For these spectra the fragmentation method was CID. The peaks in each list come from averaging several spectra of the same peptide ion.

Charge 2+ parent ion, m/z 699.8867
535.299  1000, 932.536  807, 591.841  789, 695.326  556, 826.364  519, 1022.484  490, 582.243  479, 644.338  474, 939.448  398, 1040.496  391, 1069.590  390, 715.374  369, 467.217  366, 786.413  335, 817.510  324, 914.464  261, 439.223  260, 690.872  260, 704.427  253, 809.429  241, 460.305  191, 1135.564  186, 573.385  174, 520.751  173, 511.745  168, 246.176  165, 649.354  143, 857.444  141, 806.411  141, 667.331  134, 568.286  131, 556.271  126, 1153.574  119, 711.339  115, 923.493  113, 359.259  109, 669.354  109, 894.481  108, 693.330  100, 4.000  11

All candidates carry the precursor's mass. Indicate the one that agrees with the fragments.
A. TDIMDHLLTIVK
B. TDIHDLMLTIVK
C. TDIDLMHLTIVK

Best fit: B
The number of matched b and y ions is 13 for A, 19 for B and 13 for C.

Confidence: firm, 99%
Explained peaks:
- 246.176: y2
- 359.259: y3
- 439.223: a4
- 460.305: y4
- 467.217: b4
- 511.745: b9-H2O++
- 520.751: b9++
- 535.299: y9++
- 568.286: b10-H2O++
- 573.385: y5
- 582.243: b5
- 591.841: y10++
- 649.354: y11++
- 667.331: a6
- 690.872: parent-H2O++
- 695.326: b6
- 704.427: y6
- 817.510: y7
- 826.364: b7
- 932.536: y8
- 939.448: b8
- 1022.484: b9-H2O
- 1040.496: b9
- 1069.590: y9
- 1135.564: b10-H2O
- 1153.574: b10